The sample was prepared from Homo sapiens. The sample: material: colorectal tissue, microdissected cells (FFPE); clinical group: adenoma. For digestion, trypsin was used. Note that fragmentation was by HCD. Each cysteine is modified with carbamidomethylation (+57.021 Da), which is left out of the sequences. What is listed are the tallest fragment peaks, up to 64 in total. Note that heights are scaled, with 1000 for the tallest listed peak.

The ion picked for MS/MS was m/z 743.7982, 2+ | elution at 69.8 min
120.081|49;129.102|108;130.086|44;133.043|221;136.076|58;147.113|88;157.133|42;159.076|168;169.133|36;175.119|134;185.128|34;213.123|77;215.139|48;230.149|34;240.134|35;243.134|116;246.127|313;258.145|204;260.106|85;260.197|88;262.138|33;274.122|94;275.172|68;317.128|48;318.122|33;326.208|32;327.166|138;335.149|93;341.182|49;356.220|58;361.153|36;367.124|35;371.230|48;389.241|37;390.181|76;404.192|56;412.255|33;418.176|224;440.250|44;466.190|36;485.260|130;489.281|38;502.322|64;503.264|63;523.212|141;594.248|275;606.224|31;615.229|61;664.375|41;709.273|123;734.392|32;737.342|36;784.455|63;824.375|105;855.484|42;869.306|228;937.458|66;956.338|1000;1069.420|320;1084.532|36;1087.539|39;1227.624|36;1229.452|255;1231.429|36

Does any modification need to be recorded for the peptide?
No, none.

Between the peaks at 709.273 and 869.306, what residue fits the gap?
Observed difference: 160.033. Matching residue: cysteine (C) with carbamidomethylation. Residue mass: 160.031.

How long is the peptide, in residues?
A total of 13 residues.

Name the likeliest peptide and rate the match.
- TGVCISCDAGMCR, probability 0.99

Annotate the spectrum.
133.043  imm(C(cam))
159.076  b(2)
175.119  y(1)
230.149  a(3)
240.134  b(3)-18
246.127  int(CI-28)
258.145  b(3)
260.106  int(VC)
274.122  int(CI)
317.128  int(GVC)
318.122  y(2)-17
335.149  y(2)
361.153  int(CIS)
390.181  a(4)
418.176  b(4)
466.190  y(3)
523.212  y(4)
594.248  y(5)
606.224  y(10)-18(2+)
615.229  y(10)(2+)
709.273  y(6)
869.306  y(7)
956.338  y(8)
1069.420  y(9)
1229.452  y(10)

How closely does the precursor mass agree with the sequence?
Calculation gives m/z 743.7989, hence an error of -1.0 ppm.

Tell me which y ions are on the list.
y1, y2, y3, y4, y5, y6, y7, y8, y9 and y10.